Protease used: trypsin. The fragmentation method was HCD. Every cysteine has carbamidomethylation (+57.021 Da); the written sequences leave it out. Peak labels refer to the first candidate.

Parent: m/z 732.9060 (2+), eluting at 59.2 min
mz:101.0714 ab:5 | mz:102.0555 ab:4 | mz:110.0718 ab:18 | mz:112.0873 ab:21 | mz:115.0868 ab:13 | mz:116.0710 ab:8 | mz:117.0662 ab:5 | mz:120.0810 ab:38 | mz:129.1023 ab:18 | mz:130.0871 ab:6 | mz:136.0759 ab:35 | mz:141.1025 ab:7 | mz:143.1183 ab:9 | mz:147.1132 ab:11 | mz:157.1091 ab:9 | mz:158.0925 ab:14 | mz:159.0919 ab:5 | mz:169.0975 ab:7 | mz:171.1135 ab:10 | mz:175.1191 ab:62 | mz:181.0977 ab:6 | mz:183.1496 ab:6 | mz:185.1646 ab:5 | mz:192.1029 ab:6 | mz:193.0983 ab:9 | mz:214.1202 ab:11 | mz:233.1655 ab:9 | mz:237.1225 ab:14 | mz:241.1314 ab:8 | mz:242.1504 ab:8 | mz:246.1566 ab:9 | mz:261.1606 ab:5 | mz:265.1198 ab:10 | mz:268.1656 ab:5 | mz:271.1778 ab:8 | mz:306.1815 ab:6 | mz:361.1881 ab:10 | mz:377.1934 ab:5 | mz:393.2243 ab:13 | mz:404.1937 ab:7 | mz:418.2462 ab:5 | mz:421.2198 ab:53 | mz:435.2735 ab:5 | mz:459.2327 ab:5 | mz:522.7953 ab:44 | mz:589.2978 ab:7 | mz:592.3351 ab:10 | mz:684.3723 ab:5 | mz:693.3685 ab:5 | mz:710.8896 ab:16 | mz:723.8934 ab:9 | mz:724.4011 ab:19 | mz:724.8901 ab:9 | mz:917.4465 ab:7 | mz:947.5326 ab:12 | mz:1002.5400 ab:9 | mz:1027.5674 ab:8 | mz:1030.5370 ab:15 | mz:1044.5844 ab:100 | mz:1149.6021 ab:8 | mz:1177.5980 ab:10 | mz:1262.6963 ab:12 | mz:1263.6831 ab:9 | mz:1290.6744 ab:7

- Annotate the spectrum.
  175.1191 is y1 +R, 435.2735 is y3 +FI, 947.5326 is y8, 1044.5844 is y9 +P, 522.7953 is y9++, 265.1198 is b2 +YT, 421.2198 is b3 +R, 917.4465 is b8, 459.2327 is b8++, 1030.5370 is b9 +L, 1177.5980 is b10 +F, 589.2978 is b10++, 1290.6744 is b11 +I, 157.1091 is y1-H2O, 158.0925 is y1-NH3, 271.1778 is y2-NH3, 418.2462 is y3-NH3, 1027.5674 is y9-NH3, 592.3351 is y10-NH3++, 404.1937 is b3-NH3, 237.1225 is a2, 393.2243 is a3, 1002.5400 is a9, 1149.6021 is a10, 1262.6963 is a11, 723.8934 is prec-H2O++, 724.4011 is prec-NH3++, 233.1655 is internal LF-CO, 261.1606 is internal LF, 112.0873 is R-NH3 immonium, 120.0810 is F immonium, 136.0759 is Y immonium

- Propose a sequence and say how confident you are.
  1. YTRPPNTSLFIR [0.99]

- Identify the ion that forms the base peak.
  m/z 1044.5844, ion y9, the last 9 residues (PPNTSLFIR), charge 1+.

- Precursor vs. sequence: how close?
  Taking 732.9015 as the calculated m/z, the error equals +6.1 ppm.

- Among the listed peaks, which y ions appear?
  y1, y3, y8 and y9.

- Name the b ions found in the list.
  b2, b3, b8, b9, b10 and b11.